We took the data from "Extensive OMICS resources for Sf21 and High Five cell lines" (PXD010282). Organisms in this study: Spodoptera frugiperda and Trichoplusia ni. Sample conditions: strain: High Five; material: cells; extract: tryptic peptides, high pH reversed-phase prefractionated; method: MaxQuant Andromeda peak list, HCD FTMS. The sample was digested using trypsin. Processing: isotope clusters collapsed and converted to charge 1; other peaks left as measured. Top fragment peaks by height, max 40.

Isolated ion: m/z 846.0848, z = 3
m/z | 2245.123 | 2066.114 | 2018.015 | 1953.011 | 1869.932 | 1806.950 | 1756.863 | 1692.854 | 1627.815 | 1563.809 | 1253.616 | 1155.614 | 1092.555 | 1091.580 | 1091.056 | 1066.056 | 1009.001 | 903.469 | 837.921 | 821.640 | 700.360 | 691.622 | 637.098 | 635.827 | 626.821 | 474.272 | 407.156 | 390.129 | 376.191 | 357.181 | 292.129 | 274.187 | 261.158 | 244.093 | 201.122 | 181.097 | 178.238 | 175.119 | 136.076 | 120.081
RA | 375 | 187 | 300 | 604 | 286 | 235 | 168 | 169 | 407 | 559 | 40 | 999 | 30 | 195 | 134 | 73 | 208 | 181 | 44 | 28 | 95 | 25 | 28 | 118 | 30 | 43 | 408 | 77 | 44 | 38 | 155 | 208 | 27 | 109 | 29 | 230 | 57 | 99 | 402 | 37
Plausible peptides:
1) YQDIFLEPM[Oxidation]LN[Deamidated]GLREPEAEVR (90%)
2) YQDIFLEP[Oxidation]MLN[Deamidated]GLREPEAEVR (5%)
Same sequence; the site is what is uncertain.
Modified residues: oxidation on M9 and deamidation on N11
Molecular formula: C112H174N28O37S
Mass error: +0.4 ppm
Matched intensity: 75%
Bond coverage: 12 of 20
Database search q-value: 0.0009
Ion assignments for the first candidate: 120.081 (immonium F) | 136.076 (immonium Y) | 175.119 (y1) | 244.093 (int QD) | 261.158 (int IF) | 274.187 (y2) | 292.129 (b2) | 390.129 (b3-NH3) | 407.156 (b3) | 474.272 (y4) | 626.821 (y11-H2O++) | 635.827 (y11++) | 700.360 (y6) | 1009.001 (y17++) | 1155.614 (y10) | 1253.616 (y11-NH3) | 1563.809 (y14-CH4SO) | 1627.815 (y14) | 1692.854 (y15-CH4SO) | 1756.863 (y15) | 1869.932 (y16) | 1953.011 (y17-CH4SO) | 2245.123 (y19)